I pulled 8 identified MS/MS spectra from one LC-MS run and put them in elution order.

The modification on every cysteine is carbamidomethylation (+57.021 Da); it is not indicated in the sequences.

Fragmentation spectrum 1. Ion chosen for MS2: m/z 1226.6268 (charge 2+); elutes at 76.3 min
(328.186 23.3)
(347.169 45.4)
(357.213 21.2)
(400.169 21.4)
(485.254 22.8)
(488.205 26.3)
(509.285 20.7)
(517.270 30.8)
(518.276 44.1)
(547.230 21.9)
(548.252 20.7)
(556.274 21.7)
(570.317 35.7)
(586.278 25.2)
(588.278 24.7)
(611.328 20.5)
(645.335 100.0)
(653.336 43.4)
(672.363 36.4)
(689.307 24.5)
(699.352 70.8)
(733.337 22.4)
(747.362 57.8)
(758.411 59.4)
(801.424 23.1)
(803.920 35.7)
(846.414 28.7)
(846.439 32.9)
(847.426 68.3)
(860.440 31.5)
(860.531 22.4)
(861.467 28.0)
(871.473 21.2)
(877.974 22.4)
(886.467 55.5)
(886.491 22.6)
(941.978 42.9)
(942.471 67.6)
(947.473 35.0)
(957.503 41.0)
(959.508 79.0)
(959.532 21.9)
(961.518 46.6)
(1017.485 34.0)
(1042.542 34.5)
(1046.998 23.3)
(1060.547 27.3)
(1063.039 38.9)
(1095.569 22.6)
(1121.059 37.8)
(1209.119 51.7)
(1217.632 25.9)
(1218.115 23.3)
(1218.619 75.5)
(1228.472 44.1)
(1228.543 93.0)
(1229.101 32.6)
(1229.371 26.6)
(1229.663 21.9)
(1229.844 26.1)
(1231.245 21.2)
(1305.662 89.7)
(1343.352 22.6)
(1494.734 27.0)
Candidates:
1) LVDLEEFITSPNHAQIQAVGDR 99%
Theoretical neutral mass: 2451.2394 Da
Explained intensity: 45%
Explained peaks:
(328.186 23.3) <b3>
(347.169 45.4) <y3>
(357.213 21.2) <n/a>
(400.169 21.4) <n/a>
(485.254 22.8) <n/a>
(488.205 26.3) <n/a>
(509.285 20.7) <n/a>
(517.270 30.8) <y5>
(518.276 44.1) <n/a>
(547.230 21.9) <n/a>
(548.252 20.7) <n/a>
(556.274 21.7) <n/a>
(570.317 35.7) <b5>
(586.278 25.2) <n/a>
(588.278 24.7) <n/a>
(611.328 20.5) <n/a>
(645.335 100.0) <y6>
(653.336 43.4) <y12++>
(672.363 36.4) <n/a>
(689.307 24.5) <n/a>
(699.352 70.8) <b6>
(733.337 22.4) <n/a>
(747.362 57.8) <y14++>
(758.411 59.4) <y7>
(801.424 23.1) <n/a>
(803.920 35.7) <y15++>
(846.414 28.7) <b7>
(846.439 32.9) <n/a>
(847.426 68.3) <n/a>
(860.440 31.5) <n/a>
(860.531 22.4) <n/a>
(861.467 28.0) <n/a>
(871.473 21.2) <n/a>
(877.974 22.4) <n/a>
(886.467 55.5) <y8>
(886.491 22.6) <n/a>
(941.978 42.9) <y17++>
(942.471 67.6) <y17++ isotope>
(947.473 35.0) <n/a>
(957.503 41.0) <y9>
(959.508 79.0) <b8>
(959.532 21.9) <n/a>
(961.518 46.6) <n/a>
(1017.485 34.0) <n/a>
(1042.542 34.5) <b9-H2O>
(1046.998 23.3) <n/a>
(1060.547 27.3) <b9>
(1063.039 38.9) <y19++>
(1095.569 22.6) <n/a>
(1121.059 37.8) <n/a>
(1209.119 51.7) <n/a>
(1217.632 25.9) <p-H2O++>
(1218.115 23.3) <p-NH3++>
(1218.619 75.5) <n/a>
(1228.472 44.1) <n/a>
(1228.543 93.0) <n/a>
(1229.101 32.6) <n/a>
(1229.371 26.6) <n/a>
(1229.663 21.9) <n/a>
(1229.844 26.1) <n/a>
(1231.245 21.2) <n/a>
(1305.662 89.7) <y12>
(1343.352 22.6) <n/a>
(1494.734 27.0) <n/a>

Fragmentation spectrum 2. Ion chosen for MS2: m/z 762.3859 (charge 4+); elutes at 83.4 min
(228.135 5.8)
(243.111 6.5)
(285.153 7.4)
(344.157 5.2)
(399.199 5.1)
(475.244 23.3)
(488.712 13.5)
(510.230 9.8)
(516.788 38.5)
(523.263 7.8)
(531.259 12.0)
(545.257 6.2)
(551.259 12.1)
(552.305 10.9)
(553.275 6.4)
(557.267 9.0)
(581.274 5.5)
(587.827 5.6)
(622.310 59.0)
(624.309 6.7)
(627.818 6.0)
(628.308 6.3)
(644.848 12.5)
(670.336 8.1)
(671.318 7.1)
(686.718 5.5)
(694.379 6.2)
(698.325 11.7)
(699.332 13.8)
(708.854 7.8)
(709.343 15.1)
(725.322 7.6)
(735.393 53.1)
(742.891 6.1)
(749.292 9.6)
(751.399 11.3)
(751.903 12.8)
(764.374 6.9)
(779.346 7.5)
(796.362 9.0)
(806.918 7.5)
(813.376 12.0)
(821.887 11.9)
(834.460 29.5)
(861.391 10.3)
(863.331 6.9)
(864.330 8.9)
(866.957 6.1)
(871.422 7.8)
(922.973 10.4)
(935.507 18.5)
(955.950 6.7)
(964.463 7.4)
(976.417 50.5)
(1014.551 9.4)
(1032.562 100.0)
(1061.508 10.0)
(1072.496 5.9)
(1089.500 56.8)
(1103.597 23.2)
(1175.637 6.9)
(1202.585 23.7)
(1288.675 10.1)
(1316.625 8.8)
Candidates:
1) LNADHFYDLLNTQNVNAAPTVLFYHR 99%
Theoretical neutral mass: 3045.5097 Da
Explained intensity: 79%
Explained peaks:
(228.135 5.8) <b2>
(243.111 6.5) <internal QN>
(285.153 7.4) <n/a>
(344.157 5.2) <internal NTQ>
(399.199 5.1) <internal NVNA>
(475.244 23.3) <y3>
(488.712 13.5) <b8++>
(510.230 9.8) <n/a>
(516.788 38.5) <y8++>
(523.263 7.8) <a5>
(531.259 12.0) <n/a>
(545.257 6.2) <b9++>
(551.259 12.1) <b5>
(552.305 10.9) <y9++>
(553.275 6.4) <n/a>
(557.267 9.0) <n/a>
(581.274 5.5) <n/a>
(587.827 5.6) <y10++>
(622.310 59.0) <y4>
(624.309 6.7) <n/a>
(627.818 6.0) <n/a>
(628.308 6.3) <n/a>
(644.848 12.5) <y11++>
(670.336 8.1) <a6>
(671.318 7.1) <n/a>
(686.718 5.5) <n/a>
(694.379 6.2) <y12++>
(698.325 11.7) <b6>
(699.332 13.8) <n/a>
(708.854 7.8) <n/a>
(709.343 15.1) <b12++>
(725.322 7.6) <n/a>
(735.393 53.1) <y5>
(742.891 6.1) <y13-NH3++>
(749.292 9.6) <n/a>
(751.399 11.3) <y13++>
(751.903 12.8) <y13++ isotope>
(764.374 6.9) <b13-H2O++>
(779.346 7.5) <n/a>
(796.362 9.0) <n/a>
(806.918 7.5) <y14-NH3++>
(813.376 12.0) <n/a>
(821.887 11.9) <b14-NH3++>
(834.460 29.5) <y6>
(861.391 10.3) <b7>
(863.331 6.9) <n/a>
(864.330 8.9) <n/a>
(866.957 6.1) <n/a>
(871.422 7.8) <b15-NH3++>
(922.973 10.4) <y16++>
(935.507 18.5) <y7>
(955.950 6.7) <n/a>
(964.463 7.4) <n/a>
(976.417 50.5) <b8>
(1014.551 9.4) <y8-H2O>
(1032.562 100.0) <y8>
(1061.508 10.0) <a9>
(1072.496 5.9) <n/a>
(1089.500 56.8) <b9>
(1103.597 23.2) <y9>
(1175.637 6.9) <n/a>
(1202.585 23.7) <b10>
(1288.675 10.1) <y11>
(1316.625 8.8) <b11>

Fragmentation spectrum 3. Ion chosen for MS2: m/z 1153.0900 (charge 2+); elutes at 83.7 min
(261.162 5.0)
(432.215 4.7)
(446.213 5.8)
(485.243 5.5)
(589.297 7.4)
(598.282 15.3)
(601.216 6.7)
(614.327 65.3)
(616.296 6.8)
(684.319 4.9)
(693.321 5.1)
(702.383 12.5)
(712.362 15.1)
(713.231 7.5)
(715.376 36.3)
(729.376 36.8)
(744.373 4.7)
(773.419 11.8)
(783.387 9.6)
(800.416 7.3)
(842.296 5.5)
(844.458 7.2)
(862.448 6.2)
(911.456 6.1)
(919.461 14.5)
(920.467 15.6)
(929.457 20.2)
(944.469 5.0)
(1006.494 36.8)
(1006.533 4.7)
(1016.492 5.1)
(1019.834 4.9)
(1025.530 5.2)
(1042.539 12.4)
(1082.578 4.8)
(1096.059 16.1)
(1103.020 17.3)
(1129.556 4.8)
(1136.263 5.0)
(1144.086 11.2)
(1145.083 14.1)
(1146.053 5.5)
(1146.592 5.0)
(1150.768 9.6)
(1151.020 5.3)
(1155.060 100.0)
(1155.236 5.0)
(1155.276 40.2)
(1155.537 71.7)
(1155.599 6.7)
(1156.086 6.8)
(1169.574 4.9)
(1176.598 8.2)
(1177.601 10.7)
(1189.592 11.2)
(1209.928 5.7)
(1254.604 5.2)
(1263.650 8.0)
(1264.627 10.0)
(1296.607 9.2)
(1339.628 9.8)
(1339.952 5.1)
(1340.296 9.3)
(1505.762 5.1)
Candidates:
1) TLTEANVAELSGLSGFTPDQVR 90%
Theoretical neutral mass: 2304.1598 Da
Explained intensity: 40%
Explained peaks:
(261.162 5.0) <n/a>
(432.215 4.7) <n/a>
(446.213 5.8) <n/a>
(485.243 5.5) <n/a>
(589.297 7.4) <n/a>
(598.282 15.3) <n/a>
(601.216 6.7) <n/a>
(614.327 65.3) <y5>
(616.296 6.8) <n/a>
(684.319 4.9) <n/a>
(693.321 5.1) <n/a>
(702.383 12.5) <n/a>
(712.362 15.1) <b7-NH3>
(713.231 7.5) <n/a>
(715.376 36.3) <y6>
(729.376 36.8) <b7>
(744.373 4.7) <y14-H2O++>
(773.419 11.8) <n/a>
(783.387 9.6) <b8-NH3>
(800.416 7.3) <b8>
(842.296 5.5) <n/a>
(844.458 7.2) <n/a>
(862.448 6.2) <y7>
(911.456 6.1) <b9-H2O>
(919.461 14.5) <y8>
(920.467 15.6) <y8 isotope>
(929.457 20.2) <b9>
(944.469 5.0) <n/a>
(1006.494 36.8) <y9>
(1006.533 4.7) <n/a>
(1016.492 5.1) <n/a>
(1019.834 4.9) <n/a>
(1025.530 5.2) <b10-NH3>
(1042.539 12.4) <b10>
(1082.578 4.8) <n/a>
(1096.059 16.1) <n/a>
(1103.020 17.3) <n/a>
(1129.556 4.8) <b11>
(1136.263 5.0) <n/a>
(1144.086 11.2) <p-H2O++>
(1145.083 14.1) <n/a>
(1146.053 5.5) <n/a>
(1146.592 5.0) <n/a>
(1150.768 9.6) <n/a>
(1151.020 5.3) <n/a>
(1155.060 100.0) <n/a>
(1155.236 5.0) <n/a>
(1155.276 40.2) <n/a>
(1155.537 71.7) <n/a>
(1155.599 6.7) <n/a>
(1156.086 6.8) <n/a>
(1169.574 4.9) <b12-NH3>
(1176.598 8.2) <y11>
(1177.601 10.7) <y11 isotope>
(1189.592 11.2) <n/a>
(1209.928 5.7) <n/a>
(1254.604 5.2) <n/a>
(1263.650 8.0) <y12>
(1264.627 10.0) <n/a>
(1296.607 9.2) <n/a>
(1339.628 9.8) <n/a>
(1339.952 5.1) <n/a>
(1340.296 9.3) <n/a>
(1505.762 5.1) <y14>

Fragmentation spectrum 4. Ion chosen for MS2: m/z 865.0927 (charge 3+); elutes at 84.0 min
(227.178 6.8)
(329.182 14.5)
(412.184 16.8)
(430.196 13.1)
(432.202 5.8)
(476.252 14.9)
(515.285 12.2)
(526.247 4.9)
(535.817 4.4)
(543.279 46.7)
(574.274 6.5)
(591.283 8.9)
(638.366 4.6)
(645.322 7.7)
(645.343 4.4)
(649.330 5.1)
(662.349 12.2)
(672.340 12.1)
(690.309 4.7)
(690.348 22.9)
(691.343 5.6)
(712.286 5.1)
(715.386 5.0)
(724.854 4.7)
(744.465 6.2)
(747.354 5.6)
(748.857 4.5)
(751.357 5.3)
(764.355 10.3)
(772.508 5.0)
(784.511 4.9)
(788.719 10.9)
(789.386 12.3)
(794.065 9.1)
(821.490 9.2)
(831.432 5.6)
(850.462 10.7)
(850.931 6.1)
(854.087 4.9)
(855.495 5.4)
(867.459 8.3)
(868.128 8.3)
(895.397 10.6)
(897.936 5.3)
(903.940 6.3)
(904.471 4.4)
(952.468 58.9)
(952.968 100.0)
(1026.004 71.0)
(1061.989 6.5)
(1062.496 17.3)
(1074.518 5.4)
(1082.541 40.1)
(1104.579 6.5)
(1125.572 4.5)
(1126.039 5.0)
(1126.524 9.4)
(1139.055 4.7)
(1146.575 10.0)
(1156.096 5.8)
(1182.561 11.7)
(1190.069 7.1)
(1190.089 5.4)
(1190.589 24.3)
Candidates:
1) DVSQLFPDVVNCMQTDNLELKK 90%
Theoretical neutral mass: 2592.2564 Da
Explained intensity: 59%
Explained peaks:
(227.178 6.8) <n/a>
(329.182 14.5) <internal SQL>
(412.184 16.8) <b4-H2O>
(430.196 13.1) <b4>
(432.202 5.8) <n/a>
(476.252 14.9) <internal SQLF>
(515.285 12.2) <a5>
(526.247 4.9) <b5-NH3>
(535.817 4.4) <n/a>
(543.279 46.7) <b5>
(574.274 6.5) <n/a>
(591.283 8.9) <n/a>
(638.366 4.6) <n/a>
(645.322 7.7) <n/a>
(645.343 4.4) <n/a>
(649.330 5.1) <n/a>
(662.349 12.2) <a6>
(672.340 12.1) <b6-H2O>
(690.309 4.7) <n/a>
(690.348 22.9) <b6>
(691.343 5.6) <n/a>
(712.286 5.1) <n/a>
(715.386 5.0) <n/a>
(724.854 4.7) <n/a>
(744.465 6.2) <y6>
(747.354 5.6) <y12++>
(748.857 4.5) <n/a>
(751.357 5.3) <n/a>
(764.355 10.3) <n/a>
(772.508 5.0) <n/a>
(784.511 4.9) <n/a>
(788.719 10.9) <n/a>
(789.386 12.3) <n/a>
(794.065 9.1) <n/a>
(821.490 9.2) <n/a>
(831.432 5.6) <n/a>
(850.462 10.7) <n/a>
(850.931 6.1) <n/a>
(854.087 4.9) <n/a>
(855.495 5.4) <n/a>
(867.459 8.3) <n/a>
(868.128 8.3) <n/a>
(895.397 10.6) <n/a>
(897.936 5.3) <n/a>
(903.940 6.3) <y15++>
(904.471 4.4) <n/a>
(952.468 58.9) <y16++>
(952.968 100.0) <y16++ isotope>
(1026.004 71.0) <y17++>
(1061.989 6.5) <n/a>
(1062.496 17.3) <n/a>
(1074.518 5.4) <n/a>
(1082.541 40.1) <y18++>
(1104.579 6.5) <n/a>
(1125.572 4.5) <n/a>
(1126.039 5.0) <n/a>
(1126.524 9.4) <n/a>
(1139.055 4.7) <n/a>
(1146.575 10.0) <y19++>
(1156.096 5.8) <n/a>
(1182.561 11.7) <n/a>
(1190.069 7.1) <n/a>
(1190.089 5.4) <y20++>
(1190.589 24.3) <n/a>

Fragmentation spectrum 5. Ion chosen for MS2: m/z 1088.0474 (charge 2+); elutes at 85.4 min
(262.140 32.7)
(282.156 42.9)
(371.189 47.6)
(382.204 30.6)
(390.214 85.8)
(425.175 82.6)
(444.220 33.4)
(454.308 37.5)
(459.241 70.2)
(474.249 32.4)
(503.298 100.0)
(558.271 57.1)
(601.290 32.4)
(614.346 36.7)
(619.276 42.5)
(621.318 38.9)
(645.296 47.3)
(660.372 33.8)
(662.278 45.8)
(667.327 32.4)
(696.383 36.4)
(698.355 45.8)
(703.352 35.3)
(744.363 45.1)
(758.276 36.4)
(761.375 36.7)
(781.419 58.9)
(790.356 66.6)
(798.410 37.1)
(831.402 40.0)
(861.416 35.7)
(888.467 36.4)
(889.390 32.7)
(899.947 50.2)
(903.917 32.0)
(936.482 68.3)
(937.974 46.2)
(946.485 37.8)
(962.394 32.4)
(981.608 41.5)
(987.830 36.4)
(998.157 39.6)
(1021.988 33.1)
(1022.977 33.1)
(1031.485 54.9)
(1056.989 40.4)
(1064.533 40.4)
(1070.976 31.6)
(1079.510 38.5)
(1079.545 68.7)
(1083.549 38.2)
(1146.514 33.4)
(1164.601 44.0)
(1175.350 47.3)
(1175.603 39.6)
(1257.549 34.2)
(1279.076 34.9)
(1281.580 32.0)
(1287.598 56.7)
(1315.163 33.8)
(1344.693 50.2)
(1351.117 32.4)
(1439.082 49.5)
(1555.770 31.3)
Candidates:
1) QATWASVSGILDDGGTIIGSAR 90%
Theoretical neutral mass: 2174.0968 Da
Explained intensity: 22%
Explained peaks:
(262.140 32.7) <n/a>
(282.156 42.9) <n/a>
(371.189 47.6) <n/a>
(382.204 30.6) <n/a>
(390.214 85.8) <y4>
(425.175 82.6) <n/a>
(444.220 33.4) <internal WASV>
(454.308 37.5) <n/a>
(459.241 70.2) <n/a>
(474.249 32.4) <n/a>
(503.298 100.0) <y5>
(558.271 57.1) <b5>
(601.290 32.4) <n/a>
(614.346 36.7) <n/a>
(619.276 42.5) <n/a>
(621.318 38.9) <n/a>
(645.296 47.3) <b6>
(660.372 33.8) <n/a>
(662.278 45.8) <n/a>
(667.327 32.4) <n/a>
(696.383 36.4) <n/a>
(698.355 45.8) <n/a>
(703.352 35.3) <n/a>
(744.363 45.1) <b7>
(758.276 36.4) <n/a>
(761.375 36.7) <n/a>
(781.419 58.9) <n/a>
(790.356 66.6) <n/a>
(798.410 37.1) <n/a>
(831.402 40.0) <b8>
(861.416 35.7) <n/a>
(888.467 36.4) <n/a>
(889.390 32.7) <n/a>
(899.947 50.2) <n/a>
(903.917 32.0) <n/a>
(936.482 68.3) <n/a>
(937.974 46.2) <y19++>
(946.485 37.8) <y10>
(962.394 32.4) <n/a>
(981.608 41.5) <n/a>
(987.830 36.4) <n/a>
(998.157 39.6) <n/a>
(1021.988 33.1) <n/a>
(1022.977 33.1) <n/a>
(1031.485 54.9) <n/a>
(1056.989 40.4) <n/a>
(1064.533 40.4) <n/a>
(1070.976 31.6) <n/a>
(1079.510 38.5) <n/a>
(1079.545 68.7) <p-NH3++>
(1083.549 38.2) <n/a>
(1146.514 33.4) <n/a>
(1164.601 44.0) <n/a>
(1175.350 47.3) <n/a>
(1175.603 39.6) <n/a>
(1257.549 34.2) <n/a>
(1279.076 34.9) <n/a>
(1281.580 32.0) <n/a>
(1287.598 56.7) <n/a>
(1315.163 33.8) <n/a>
(1344.693 50.2) <y14>
(1351.117 32.4) <n/a>
(1439.082 49.5) <n/a>
(1555.770 31.3) <n/a>

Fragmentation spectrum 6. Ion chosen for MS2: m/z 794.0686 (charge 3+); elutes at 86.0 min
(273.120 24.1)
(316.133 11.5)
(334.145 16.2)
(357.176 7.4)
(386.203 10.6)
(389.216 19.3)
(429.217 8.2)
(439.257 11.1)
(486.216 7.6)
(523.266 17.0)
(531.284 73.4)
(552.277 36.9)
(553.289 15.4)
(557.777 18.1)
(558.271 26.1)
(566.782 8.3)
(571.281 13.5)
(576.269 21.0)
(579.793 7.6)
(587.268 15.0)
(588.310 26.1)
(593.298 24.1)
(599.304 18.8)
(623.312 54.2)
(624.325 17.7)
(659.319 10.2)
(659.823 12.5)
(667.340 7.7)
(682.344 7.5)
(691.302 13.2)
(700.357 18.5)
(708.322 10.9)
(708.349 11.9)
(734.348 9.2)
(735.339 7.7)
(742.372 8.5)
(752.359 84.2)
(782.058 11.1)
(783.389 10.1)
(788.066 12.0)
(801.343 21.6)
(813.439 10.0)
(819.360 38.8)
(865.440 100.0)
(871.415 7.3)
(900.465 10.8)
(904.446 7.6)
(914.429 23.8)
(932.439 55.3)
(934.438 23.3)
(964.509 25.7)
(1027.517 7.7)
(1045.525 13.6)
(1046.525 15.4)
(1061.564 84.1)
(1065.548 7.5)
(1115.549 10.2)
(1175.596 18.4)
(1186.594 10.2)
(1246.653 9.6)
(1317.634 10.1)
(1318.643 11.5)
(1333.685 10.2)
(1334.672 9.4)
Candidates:
1) TMTLEDQIVSANP(+15.99)VLEAYGNAK 95%
Theoretical neutral mass: 2379.1628 Da
Explained intensity: 48%
Explained peaks:
(273.120 24.1) <internal SAN>
(316.133 11.5) <b3-H2O>
(334.145 16.2) <b3>
(357.176 7.4) <internal DQI>
(386.203 10.6) <n/a>
(389.216 19.3) <y4>
(429.217 8.2) <b4-H2O>
(439.257 11.1) <n/a>
(486.216 7.6) <internal LEDQ>
(523.266 17.0) <n/a>
(531.284 73.4) <n/a>
(552.277 36.9) <y5>
(553.289 15.4) <n/a>
(557.777 18.1) <n/a>
(558.271 26.1) <n/a>
(566.782 8.3) <n/a>
(571.281 13.5) <n/a>
(576.269 21.0) <b5>
(579.793 7.6) <n/a>
(587.268 15.0) <n/a>
(588.310 26.1) <n/a>
(593.298 24.1) <n/a>
(599.304 18.8) <n/a>
(623.312 54.2) <y6>
(624.325 17.7) <n/a>
(659.319 10.2) <n/a>
(659.823 12.5) <n/a>
(667.340 7.7) <n/a>
(682.344 7.5) <n/a>
(691.302 13.2) <b6>
(700.357 18.5) <n/a>
(708.322 10.9) <n/a>
(708.349 11.9) <n/a>
(734.348 9.2) <y7-H2O>
(735.339 7.7) <y7-NH3>
(742.372 8.5) <n/a>
(752.359 84.2) <y7>
(782.058 11.1) <n/a>
(783.389 10.1) <n/a>
(788.066 12.0) <p-H2O+++>
(801.343 21.6) <b7-H2O>
(813.439 10.0) <n/a>
(819.360 38.8) <b7>
(865.440 100.0) <y8>
(871.415 7.3) <n/a>
(900.465 10.8) <n/a>
(904.446 7.6) <a8>
(914.429 23.8) <b8-H2O>
(932.439 55.3) <b8>
(934.438 23.3) <n/a>
(964.509 25.7) <y9>
(1027.517 7.7) <n/a>
(1045.525 13.6) <n/a>
(1046.525 15.4) <n/a>
(1061.564 84.1) <n/a>
(1065.548 7.5) <y20-H2O++>
(1115.549 10.2) <n/a>
(1175.596 18.4) <n/a>
(1186.594 10.2) <n/a>
(1246.653 9.6) <n/a>
(1317.634 10.1) <n/a>
(1318.643 11.5) <n/a>
(1333.685 10.2) <n/a>
(1334.672 9.4) <n/a>

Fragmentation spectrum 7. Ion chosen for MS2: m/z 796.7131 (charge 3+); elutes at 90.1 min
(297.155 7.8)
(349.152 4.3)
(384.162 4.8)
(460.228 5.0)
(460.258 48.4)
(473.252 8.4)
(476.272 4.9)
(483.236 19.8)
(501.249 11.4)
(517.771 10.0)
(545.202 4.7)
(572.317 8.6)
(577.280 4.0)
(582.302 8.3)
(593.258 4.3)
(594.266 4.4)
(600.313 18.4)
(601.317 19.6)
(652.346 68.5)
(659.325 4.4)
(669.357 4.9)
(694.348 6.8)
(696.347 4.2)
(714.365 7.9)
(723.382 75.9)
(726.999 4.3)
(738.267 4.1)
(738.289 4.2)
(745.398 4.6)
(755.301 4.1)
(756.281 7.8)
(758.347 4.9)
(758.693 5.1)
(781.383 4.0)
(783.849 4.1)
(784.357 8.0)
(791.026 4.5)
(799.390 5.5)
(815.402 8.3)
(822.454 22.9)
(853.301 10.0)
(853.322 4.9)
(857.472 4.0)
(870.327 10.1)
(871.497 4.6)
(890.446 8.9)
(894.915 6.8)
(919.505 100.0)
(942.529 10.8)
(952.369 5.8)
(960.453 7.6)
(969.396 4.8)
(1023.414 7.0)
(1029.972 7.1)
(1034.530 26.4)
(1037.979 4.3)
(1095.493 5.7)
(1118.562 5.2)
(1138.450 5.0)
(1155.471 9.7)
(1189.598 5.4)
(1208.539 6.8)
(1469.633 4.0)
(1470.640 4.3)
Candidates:
1) AGSVWVNTYDNFDPVAPFGGFK 90%
Theoretical neutral mass: 2387.1222 Da
Explained intensity: 65%
Explained peaks:
(297.155 7.8) <b4-H2O>
(349.152 4.3) <n/a>
(384.162 4.8) <n/a>
(460.228 5.0) <n/a>
(460.258 48.4) <y9++>
(473.252 8.4) <a5>
(476.272 4.9) <n/a>
(483.236 19.8) <b5-H2O>
(501.249 11.4) <b5>
(517.771 10.0) <y10++>
(545.202 4.7) <n/a>
(572.317 8.6) <a6>
(577.280 4.0) <n/a>
(582.302 8.3) <b6-H2O>
(593.258 4.3) <n/a>
(594.266 4.4) <n/a>
(600.313 18.4) <b6>
(601.317 19.6) <n/a>
(652.346 68.5) <y6>
(659.325 4.4) <n/a>
(669.357 4.9) <n/a>
(694.348 6.8) <n/a>
(696.347 4.2) <b7-H2O>
(714.365 7.9) <b7>
(723.382 75.9) <y7>
(726.999 4.3) <n/a>
(738.267 4.1) <n/a>
(738.289 4.2) <n/a>
(745.398 4.6) <n/a>
(755.301 4.1) <n/a>
(756.281 7.8) <n/a>
(758.347 4.9) <n/a>
(758.693 5.1) <n/a>
(781.383 4.0) <n/a>
(783.849 4.1) <n/a>
(784.357 8.0) <n/a>
(791.026 4.5) <n/a>
(799.390 5.5) <n/a>
(815.402 8.3) <b8>
(822.454 22.9) <y8>
(853.301 10.0) <n/a>
(853.322 4.9) <n/a>
(857.472 4.0) <n/a>
(870.327 10.1) <n/a>
(871.497 4.6) <n/a>
(890.446 8.9) <n/a>
(894.915 6.8) <y16++>
(919.505 100.0) <y9>
(942.529 10.8) <n/a>
(952.369 5.8) <n/a>
(960.453 7.6) <b9-H2O>
(969.396 4.8) <n/a>
(1023.414 7.0) <n/a>
(1029.972 7.1) <n/a>
(1034.530 26.4) <y10>
(1037.979 4.3) <n/a>
(1095.493 5.7) <n/a>
(1118.562 5.2) <n/a>
(1138.450 5.0) <n/a>
(1155.471 9.7) <n/a>
(1189.598 5.4) <n/a>
(1208.539 6.8) <n/a>
(1469.633 4.0) <b13>
(1470.640 4.3) <b13 isotope>

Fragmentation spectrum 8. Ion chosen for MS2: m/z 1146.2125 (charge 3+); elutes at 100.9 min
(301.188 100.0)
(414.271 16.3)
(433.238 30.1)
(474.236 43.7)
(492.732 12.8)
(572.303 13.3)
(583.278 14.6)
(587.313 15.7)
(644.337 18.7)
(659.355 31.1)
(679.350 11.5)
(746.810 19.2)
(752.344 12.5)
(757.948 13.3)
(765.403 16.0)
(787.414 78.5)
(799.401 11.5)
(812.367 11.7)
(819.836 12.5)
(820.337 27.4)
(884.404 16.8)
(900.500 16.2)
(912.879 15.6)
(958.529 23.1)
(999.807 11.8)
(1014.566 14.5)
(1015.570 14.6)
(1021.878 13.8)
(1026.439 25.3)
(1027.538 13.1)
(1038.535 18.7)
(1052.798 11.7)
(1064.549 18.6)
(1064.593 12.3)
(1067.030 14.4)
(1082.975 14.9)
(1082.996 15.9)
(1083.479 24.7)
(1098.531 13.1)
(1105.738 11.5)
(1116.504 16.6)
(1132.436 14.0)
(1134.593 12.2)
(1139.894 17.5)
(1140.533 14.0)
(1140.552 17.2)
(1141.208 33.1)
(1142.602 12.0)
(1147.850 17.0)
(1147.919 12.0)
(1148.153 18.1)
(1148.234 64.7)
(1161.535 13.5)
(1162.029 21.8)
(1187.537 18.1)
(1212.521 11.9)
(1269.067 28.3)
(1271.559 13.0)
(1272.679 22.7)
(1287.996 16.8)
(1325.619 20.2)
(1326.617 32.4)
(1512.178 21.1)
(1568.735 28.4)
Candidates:
1) DDHGHLMQQDANEFWVQLMQILQMNIPGK 90%
Theoretical neutral mass: 3435.6162 Da
Explained intensity: 36%
Explained peaks:
(301.188 100.0) <y3>
(414.271 16.3) <y4>
(433.238 30.1) <n/a>
(474.236 43.7) <n/a>
(492.732 12.8) <n/a>
(572.303 13.3) <n/a>
(583.278 14.6) <n/a>
(587.313 15.7) <n/a>
(644.337 18.7) <n/a>
(659.355 31.1) <y6>
(679.350 11.5) <n/a>
(746.810 19.2) <n/a>
(752.344 12.5) <n/a>
(757.948 13.3) <n/a>
(765.403 16.0) <n/a>
(787.414 78.5) <y7>
(799.401 11.5) <n/a>
(812.367 11.7) <n/a>
(819.836 12.5) <b14++>
(820.337 27.4) <n/a>
(884.404 16.8) <n/a>
(900.500 16.2) <y8>
(912.879 15.6) <b15++>
(958.529 23.1) <n/a>
(999.807 11.8) <n/a>
(1014.566 14.5) <n/a>
(1015.570 14.6) <n/a>
(1021.878 13.8) <n/a>
(1026.439 25.3) <b17++>
(1027.538 13.1) <n/a>
(1038.535 18.7) <n/a>
(1052.798 11.7) <n/a>
(1064.549 18.6) <n/a>
(1064.593 12.3) <n/a>
(1067.030 14.4) <n/a>
(1082.975 14.9) <b18++>
(1082.996 15.9) <n/a>
(1083.479 24.7) <b18++ isotope>
(1098.531 13.1) <n/a>
(1105.738 11.5) <n/a>
(1116.504 16.6) <n/a>
(1132.436 14.0) <n/a>
(1134.593 12.2) <n/a>
(1139.894 17.5) <n/a>
(1140.533 14.0) <p-NH3+++>
(1140.552 17.2) <n/a>
(1141.208 33.1) <n/a>
(1142.602 12.0) <n/a>
(1147.850 17.0) <n/a>
(1147.919 12.0) <n/a>
(1148.153 18.1) <n/a>
(1148.234 64.7) <n/a>
(1161.535 13.5) <n/a>
(1162.029 21.8) <n/a>
(1187.537 18.1) <n/a>
(1212.521 11.9) <b20++>
(1269.067 28.3) <b21++>
(1271.559 13.0) <n/a>
(1272.679 22.7) <y11>
(1287.996 16.8) <n/a>
(1325.619 20.2) <b22++>
(1326.617 32.4) <n/a>
(1512.178 21.1) <b25++>
(1568.735 28.4) <b26++>

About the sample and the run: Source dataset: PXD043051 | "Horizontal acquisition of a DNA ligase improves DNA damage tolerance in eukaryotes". Species of origin: Adineta vaga. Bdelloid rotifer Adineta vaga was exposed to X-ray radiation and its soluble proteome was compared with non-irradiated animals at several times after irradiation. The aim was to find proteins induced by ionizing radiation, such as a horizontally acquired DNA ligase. Sample details: material: whole animal soluble protein extract. The protein sample was treated with trypsin for digestion. Measured on timsTOF Pro.